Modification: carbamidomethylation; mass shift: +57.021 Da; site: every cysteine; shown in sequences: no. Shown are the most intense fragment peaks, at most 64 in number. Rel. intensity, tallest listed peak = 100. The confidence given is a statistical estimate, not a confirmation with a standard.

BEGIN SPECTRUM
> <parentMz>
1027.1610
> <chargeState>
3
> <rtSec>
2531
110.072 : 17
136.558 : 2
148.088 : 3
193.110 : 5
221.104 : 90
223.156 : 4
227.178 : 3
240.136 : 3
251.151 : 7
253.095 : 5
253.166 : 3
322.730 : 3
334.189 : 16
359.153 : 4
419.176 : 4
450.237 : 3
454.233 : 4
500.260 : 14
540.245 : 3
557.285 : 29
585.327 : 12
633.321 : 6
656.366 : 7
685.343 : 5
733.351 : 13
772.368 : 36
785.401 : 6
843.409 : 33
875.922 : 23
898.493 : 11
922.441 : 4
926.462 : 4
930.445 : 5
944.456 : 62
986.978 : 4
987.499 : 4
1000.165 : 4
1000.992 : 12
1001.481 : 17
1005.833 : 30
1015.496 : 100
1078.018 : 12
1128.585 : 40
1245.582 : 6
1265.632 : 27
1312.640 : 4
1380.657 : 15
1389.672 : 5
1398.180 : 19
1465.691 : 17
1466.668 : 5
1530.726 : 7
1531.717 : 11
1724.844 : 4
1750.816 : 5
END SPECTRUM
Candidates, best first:
#1 HM(+15.99)LRPAGGGGSTFEDAVDHLATASQGPGGGGR [probable]
Modifications: oxidation on M2 | Elemental formula: C127H199N43O45S | Precursor mass error: +9.3 ppm | Cleavages seen: 11 of 31 | Protein match: TBC1 domain family member 25 (TBC1D25, Q3MII6) | Protein positions: 469-500 | Order not shown by the fragments: H1-M2, L3-V17, P27-R32
Labelled peaks:
110.072: H immonium
221.104: b2-CH4SO
223.156: int HL-CO
251.151: int HL
253.095: int DH
334.189: b3-CH4SO
500.260: y6
540.245: y7-NH3
557.285: y7
633.321: y14(2+)
685.343: y8
772.368: y9
843.409: y10
926.462: y11-H2O
944.456: y11
1015.496: y12
1128.585: y13
1265.632: y14
1380.657: y15
1389.672: y30-NH3(2+)
1398.180: y30(2+)
1465.691: b15-CH4SO
1750.816: b18-CH4SO

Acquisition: Source organism: Homo sapiens. Digestion of the proteins employed trypsin. Fragmentation by HCD.